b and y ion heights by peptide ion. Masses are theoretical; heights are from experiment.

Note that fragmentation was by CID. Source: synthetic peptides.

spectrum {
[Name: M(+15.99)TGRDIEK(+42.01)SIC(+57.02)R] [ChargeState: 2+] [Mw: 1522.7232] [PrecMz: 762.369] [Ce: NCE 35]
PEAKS
	249.09: 2 (b(2))
	335.15: 8 (y(2))
	345.67: 4 (b(6)^2+)
	410.19: 2 (b(7)^2+)
	417.71: 2 (y(6)^2+)
	448.23: 7 (y(3))
	462.21: 6 (b(4))
	474.25: 3 (y(7)^2+)
	495.24: 2 (b(8)^2+)
	531.77: 3 (y(8)^2+)
	535.27: 23 (y(4))
	538.76: 4 (b(9)^2+)
	577.24: 27 (b(5))
	595.30: 3 (b(10)^2+)
	609.82: 12 (y(9)^2+)
	638.33: 23 (y(10)^2+)
	675.31: 9 (b(11)^2+)
	688.85: 21 (y(11)^2+)
	690.32: 25 (b(6))
	705.37: 100 (y(5))
	819.37: 38 (b(7))
	834.41: 24 (y(6))
	947.50: 58 (y(7))
	989.47: 11 (b(8))
	1062.52: 33 (y(8))
	1076.50: 6 (b(9))
	1189.59: 11 (b(10))
	1275.65: 1 (y(10))
	1349.62: 9 (b(11))
}

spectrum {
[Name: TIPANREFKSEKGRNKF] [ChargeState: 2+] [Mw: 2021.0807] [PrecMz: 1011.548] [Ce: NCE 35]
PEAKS
	621.35: 3 (y(5))
	653.37: 4 (b(6))
	749.44: 15 (y(6))
	763.42: 3 (y(12)^2+)
	782.42: 6 (b(7))
	807.94: 10 (b(14)^2+)
	820.44: 1 (y(13)^2+)
	864.96: 10 (b(15)^2+)
	878.48: 5 (y(7))
	904.48: 13 (y(15)^2+)
	929.48: 100 (b(8))
	961.02: 2 (y(16)^2+)
	965.52: 5 (y(8))
	1057.58: 4 (b(9))
	1093.61: 2 (y(9))
	1240.68: 8 (y(10))
	1273.65: 10 (b(11))
	1369.72: 4 (y(11))
	1401.75: 4 (b(12))
}

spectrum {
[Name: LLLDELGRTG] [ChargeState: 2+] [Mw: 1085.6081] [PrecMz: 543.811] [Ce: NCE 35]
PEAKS
	177.09: 6 (y(2))
	227.18: 30 (b(2))
	333.19: 8 (y(3))
	340.26: 8 (b(3))
	390.21: 50 (y(4))
	430.73: 16 (y(8)^2+)
	455.29: 20 (b(4))
	487.27: 6 (y(9)^2+)
	503.29: 27 (y(5))
	506.30: 100 (b(9)^2+)
	584.33: 13 (b(5))
	632.34: 21 (y(6))
	697.41: 21 (b(6))
	747.36: 43 (y(7))
	754.43: 7 (b(7))
	860.45: 85 (y(8))
	910.54: 24 (b(8))
	973.53: 3 (y(9))
}

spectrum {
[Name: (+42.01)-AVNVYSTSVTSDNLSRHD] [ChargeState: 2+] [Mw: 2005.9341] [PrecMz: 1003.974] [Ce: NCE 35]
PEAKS
	327.17: 28 (b(3))
	426.23: 87 (b(4))
	427.20: 19 (y(3))
	514.24: 18 (y(4))
	572.27: 3 (y(10)^2+)
	589.30: 41 (b(5))
	615.79: 2 (y(11)^2+)
	627.32: 10 (y(5))
	666.31: 4 (y(12)^2+)
	676.33: 19 (b(6))
	709.83: 9 (y(13)^2+)
	741.36: 76 (y(6))
	777.38: 3 (b(7))
	791.36: 29 (y(14)^2+)
	840.89: 14 (y(15)^2+)
	856.39: 32 (y(7))
	864.41: 1 (b(8))
	868.93: 2 (b(16)^2+)
	897.92: 31 (y(16)^2+)
	937.46: 22 (b(17)^2+)
	943.42: 46 (y(8))
	947.45: 31 (y(17)^2+)
	963.48: 4 (b(9))
	1044.47: 100 (y(9))
	1064.53: 5 (b(10))
	1143.54: 35 (y(10))
	1230.57: 61 (y(11))
	1331.62: 41 (y(12))
	1418.65: 65 (y(13))
	1493.71: 6 (b(14))
	1581.71: 54 (y(14))
	1680.78: 5 (y(15))
	1736.84: 15 (b(16))
	1794.83: 2 (y(16))
}

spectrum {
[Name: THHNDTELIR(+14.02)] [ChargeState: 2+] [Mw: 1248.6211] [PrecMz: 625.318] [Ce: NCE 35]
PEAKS
	189.13: 2 (y(1))
	239.11: 34 (b(2))
	302.22: 2 (y(2))
	376.17: 8 (b(3))
	415.30: 3 (y(3))
	474.71: 2 (b(8)^2+)
	490.22: 3 (b(4))
	506.26: 90 (y(8)^2+)
	531.25: 2 (b(9)^2+)
	544.35: 2 (y(4))
	574.79: 16 (y(9)^2+)
	605.24: 6 (b(5))
	645.39: 13 (y(5))
	760.42: 8 (y(6))
	835.33: 3 (b(7))
	874.46: 38 (y(7))
	948.42: 3 (b(8))
	1011.52: 100 (y(8))
	1061.50: 7 (b(9))
}

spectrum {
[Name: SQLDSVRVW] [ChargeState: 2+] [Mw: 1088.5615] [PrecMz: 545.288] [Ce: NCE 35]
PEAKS
	205.10: 37 (y(1))
	216.10: 66 (b(2))
	304.17: 23 (y(2))
	329.18: 24 (b(3))
	393.71: 5 (b(7)^2+)
	437.74: 3 (y(7)^2+)
	443.24: 12 (b(8)^2+)
	444.21: 16 (b(4))
	460.27: 47 (y(3))
	501.77: 5 (y(8)^2+)
	531.24: 12 (b(5))
	559.34: 20 (y(4))
	630.31: 11 (b(6))
	646.37: 33 (y(5))
	761.39: 73 (y(6))
	786.41: 39 (b(7))
	874.48: 100 (y(7))
	885.48: 46 (b(8))
}

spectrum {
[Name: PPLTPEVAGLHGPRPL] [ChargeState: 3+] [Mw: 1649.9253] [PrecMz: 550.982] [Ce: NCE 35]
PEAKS
	195.11: 4 (b(2))
	229.15: 9 (y(2))
	270.17: 4 (y(5)^2+)
	308.20: 6 (b(3))
	338.70: 44 (y(6)^2+)
	385.26: 17 (y(3))
	395.24: 6 (y(7)^2+)
	409.24: 19 (b(4))
	423.75: 12 (y(8)^2+)
	459.27: 36 (y(9)^2+)
	482.31: 42 (y(4))
	506.30: 21 (b(5))
	508.80: 23 (y(10)^2+)
	539.33: 100 (y(5))
	556.81: 7 (b(11)^2+)
	573.32: 7 (y(11)^2+)
	585.32: 28 (b(12)^2+)
	621.85: 92 (y(12)^2+)
	635.34: 16 (b(6))
	672.38: 37 (y(13)^2+)
	676.39: 44 (y(6))
	711.90: 11 (b(14)^2+)
	728.92: 33 (y(14)^2+)
	734.41: 11 (b(7))
	777.44: 42 (y(15)^2+)
	789.47: 3 (y(7))
	805.45: 7 (b(8))
	846.49: 8 (y(8))
	862.47: 19 (b(9))
	917.53: 9 (y(9))
	975.55: 27 (b(10))
	1016.60: 2 (y(10))
	1242.70: 4 (y(12))
}

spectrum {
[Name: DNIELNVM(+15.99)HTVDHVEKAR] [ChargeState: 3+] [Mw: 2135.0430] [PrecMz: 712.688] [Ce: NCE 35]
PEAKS
	230.08: 11 (b(2))
	343.16: 6 (b(3))
	370.21: 14 (y(6)^2+)
	374.25: 3 (y(3))
	427.73: 3 (y(7)^2+)
	472.20: 7 (b(4))
	503.29: 8 (y(4))
	527.79: 3 (y(9)^2+)
	541.75: 1 (b(9)^2+)
	585.29: 3 (b(5))
	592.27: 4 (b(10)^2+)
	596.32: 8 (y(10)^2+)
	602.36: 7 (y(5))
	641.81: 3 (b(11)^2+)
	669.83: 17 (y(11)^2+)
	699.33: 4 (b(6))
	719.37: 3 (y(12)^2+)
	739.42: 9 (y(6))
	767.85: 10 (b(13)^2+)
	776.39: 45 (y(13)^2+)
	798.40: 3 (b(7))
	817.39: 5 (b(14)^2+)
	832.93: 67 (y(14)^2+)
	854.45: 13 (y(7))
	881.91: 3 (b(15)^2+)
	897.45: 100 (y(15)^2+)
	945.43: 4 (b(8))
	945.95: 6 (b(16)^2+)
	953.99: 32 (y(16)^2+)
	981.47: 2 (b(17)^2+)
	1054.56: 1 (y(9))
	1397.64: 3 (b(12))
}

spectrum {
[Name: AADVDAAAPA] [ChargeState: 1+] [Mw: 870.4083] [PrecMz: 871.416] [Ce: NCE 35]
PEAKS
	329.18: 1 (y(4))
	400.22: 2 (y(5))
	472.20: 2 (b(5))
	515.25: 1 (y(6))
	543.24: 4 (b(6))
	614.28: 17 (b(7))
	685.32: 100 (b(8))
	782.37: 2 (b(9))
}

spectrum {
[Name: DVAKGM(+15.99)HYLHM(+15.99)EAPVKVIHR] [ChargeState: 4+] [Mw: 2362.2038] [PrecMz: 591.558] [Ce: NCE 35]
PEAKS
	215.10: 4 (b(2))
	262.67: 4 (y(4)^2+)
	312.18: 8 (y(2))
	326.72: 8 (y(5)^2+)
	425.26: 29 (y(3))
	444.91: 8 (y(11)^3+)
	459.71: 4 (b(8)^2+)
	460.30: 42 (y(8)^2+)
	482.22: 4 (b(12)^3+)
	482.61: 12 (y(12)^3+)
	505.90: 17 (b(13)^3+)
	516.25: 8 (b(9)^2+)
	524.33: 46 (y(4))
	536.96: 17 (y(13)^3+)
	538.25: 46 (b(14)^3+)
	571.27: 100 (b(15)^3+)
	582.65: 21 (y(14)^3+)
	598.33: 8 (y(10)^2+)
	613.97: 4 (b(16)^3+)
	618.29: 8 (b(6))
	631.66: 8 (y(15)^3+)
	646.99: 8 (b(17)^3+)
	650.67: 25 (y(16)^3+)
	652.43: 21 (y(5))
	658.30: 12 (b(11)^2+)
	666.86: 33 (y(11)^2+)
	684.68: 4 (b(18)^3+)
	693.36: 21 (y(17)^3+)
	717.04: 71 (y(18)^3+)
	722.82: 17 (b(12)^2+)
	723.41: 38 (y(12)^2+)
	730.37: 29 (b(19)^3+)
	750.07: 8 (y(19)^3+)
	751.49: 8 (y(6))
	755.35: 8 (b(7))
	758.34: 21 (b(13)^2+)
	804.94: 4 (y(13)^2+)
	806.87: 4 (b(14)^2+)
	848.55: 12 (y(7))
	856.40: 29 (b(15)^2+)
	920.45: 8 (b(16)^2+)
}

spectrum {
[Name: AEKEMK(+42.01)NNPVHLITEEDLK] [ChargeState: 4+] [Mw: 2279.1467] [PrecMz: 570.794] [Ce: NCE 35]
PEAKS
	201.09: 9 (b(2))
	229.62: 2 (b(4)^2+)
	252.64: 1 (y(4)^2+)
	260.20: 20 (y(2))
	295.14: 1 (b(5)^2+)
	329.18: 3 (b(3))
	329.82: 1 (b(8)^3+)
	366.53: 2 (y(9)^3+)
	367.68: 8 (y(6)^2+)
	375.22: 3 (y(3))
	380.19: 13 (b(6)^2+)
	395.20: 1 (b(10)^3+)
	399.56: 3 (y(10)^3+)
	424.22: 4 (y(7)^2+)
	431.91: 14 (y(11)^3+)
	437.21: 14 (b(7)^2+)
	440.88: 4 (b(11)^3+)
	458.22: 10 (b(4))
	469.92: 5 (y(12)^3+)
	478.58: 9 (b(12)^3+)
	480.77: 2 (y(8)^2+)
	494.23: 25 (b(8)^2+)
	504.27: 12 (y(4))
	507.94: 6 (y(13)^3+)
	516.27: 10 (b(13)^3+)
	542.76: 8 (b(9)^2+)
	549.30: 21 (y(9)^2+)
	549.96: 9 (b(14)^3+)
	564.64: 20 (y(14)^3+)
	589.27: 8 (b(5))
	592.29: 2 (b(10)^2+)
	592.97: 2 (b(15)^3+)
	598.83: 4 (y(10)^2+)
	608.32: 4 (y(15)^3+)
	633.31: 9 (y(5))
	635.98: 4 (b(16)^3+)
	647.36: 79 (y(11)^2+)
	651.33: 5 (y(16)^3+)
	660.82: 15 (b(11)^2+)
	674.33: 14 (b(17)^3+)
	694.03: 100 (y(17)^3+)
	704.38: 23 (y(12)^2+)
	712.02: 6 (b(18)^3+)
	717.36: 52 (b(12)^2+)
	734.36: 73 (y(6))
	737.04: 18 (y(18)^3+)
	759.37: 8 (b(6))
	761.40: 66 (y(13)^2+)
	773.91: 24 (b(13)^2+)
	824.43: 7 (b(14)^2+)
	846.45: 4 (y(14)^2+)
	847.44: 5 (y(7))
	873.41: 3 (b(7))
	888.95: 9 (b(15)^2+)
	911.97: 2 (y(15)^2+)
	953.47: 2 (b(16)^2+)
	960.52: 4 (y(8))
	976.49: 2 (y(16)^2+)
	987.46: 3 (b(8))
	1097.58: 1 (y(9))
}